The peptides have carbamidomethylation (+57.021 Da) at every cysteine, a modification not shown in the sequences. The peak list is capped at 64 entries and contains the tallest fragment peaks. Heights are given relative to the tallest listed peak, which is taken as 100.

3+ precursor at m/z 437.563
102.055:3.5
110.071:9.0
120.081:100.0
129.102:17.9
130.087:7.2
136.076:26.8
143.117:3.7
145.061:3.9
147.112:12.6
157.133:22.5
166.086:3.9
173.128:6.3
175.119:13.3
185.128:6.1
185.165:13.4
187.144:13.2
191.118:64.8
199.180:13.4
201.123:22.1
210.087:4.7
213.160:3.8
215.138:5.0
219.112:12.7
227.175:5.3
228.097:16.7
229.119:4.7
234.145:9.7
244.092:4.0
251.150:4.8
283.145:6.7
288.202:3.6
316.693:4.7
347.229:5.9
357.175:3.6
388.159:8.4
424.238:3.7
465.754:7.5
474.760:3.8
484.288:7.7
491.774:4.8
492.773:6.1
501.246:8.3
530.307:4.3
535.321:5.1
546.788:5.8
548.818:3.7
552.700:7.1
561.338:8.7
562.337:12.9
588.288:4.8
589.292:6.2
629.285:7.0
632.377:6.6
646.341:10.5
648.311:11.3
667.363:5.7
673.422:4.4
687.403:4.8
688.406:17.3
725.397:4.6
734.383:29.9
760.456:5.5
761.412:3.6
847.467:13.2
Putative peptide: AFGSTLSYHISK 0.99
PTMs: none; Molecular formula: C60H91N15O18; Explained intensity: 59%; Residues whose order the peaks leave open: A1-F2, G3-S4, S7-Y8
Explained peaks: immonium H = 110.071, immonium F = 120.081, y1-H2O = 129.102, y1-NH3 = 130.087, immonium Y = 136.076, internal GS = 145.061, y1 = 147.112, internal LS-CO = 173.128, internal TL-CO = 187.144, a2 = 191.118, internal LS = 201.123, internal TL = 215.138, b2 = 219.112, y2 = 234.145, internal HI = 251.150, y3 = 347.229, internal SYH = 388.159, y7^2+ = 424.238, y8-H2O^2+ = 465.754, y8^2+ = 474.760, y4 = 484.288, internal LSYH = 501.246, y10^2+ = 546.788, y6 = 734.383, y7 = 847.467

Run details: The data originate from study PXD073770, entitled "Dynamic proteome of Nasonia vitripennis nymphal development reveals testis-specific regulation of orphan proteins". Derived from Nasonia vitripennis. Protein digestion was performed with trypsin. The experiment used Q Exactive HF as its mass spectrometer.